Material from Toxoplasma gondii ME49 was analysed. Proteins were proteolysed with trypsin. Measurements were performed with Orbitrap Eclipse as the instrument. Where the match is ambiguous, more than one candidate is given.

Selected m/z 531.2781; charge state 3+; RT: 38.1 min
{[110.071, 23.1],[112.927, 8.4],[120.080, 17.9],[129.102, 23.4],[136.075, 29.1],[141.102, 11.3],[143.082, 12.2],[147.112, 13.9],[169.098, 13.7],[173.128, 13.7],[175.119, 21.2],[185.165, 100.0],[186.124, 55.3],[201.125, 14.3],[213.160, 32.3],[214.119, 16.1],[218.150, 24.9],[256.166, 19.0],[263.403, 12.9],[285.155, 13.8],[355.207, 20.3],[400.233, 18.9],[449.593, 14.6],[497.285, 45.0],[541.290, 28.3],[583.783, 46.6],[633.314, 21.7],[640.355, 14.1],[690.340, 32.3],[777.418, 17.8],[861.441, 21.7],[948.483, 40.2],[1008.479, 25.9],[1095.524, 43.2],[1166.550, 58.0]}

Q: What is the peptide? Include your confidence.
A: {"VINVASC[+57.0215]AHVWHAK": 0.99}

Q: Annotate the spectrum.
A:
- y1 +K, 147.112
- y2 +A, 218.150
- y3 +H, 355.207
- y4 +W, 541.290
- y5 +V, 640.355
- y6 +H, 777.418
- y8 +C[+57.0215]A, 1008.479
- y9 +S, 1095.524
- y10 +A, 1166.550
- y10²⁺, 583.783
- y11²⁺ +V, 633.314
- y12²⁺ +N, 690.340
- b2 +VI, 213.160
- y1-H2O, 129.102
- y2-NH3, 201.125
- a2, 185.165
- int NV-CO, 186.124
- int NV, 214.119
- int NVA, 285.155
- H immonium, 110.071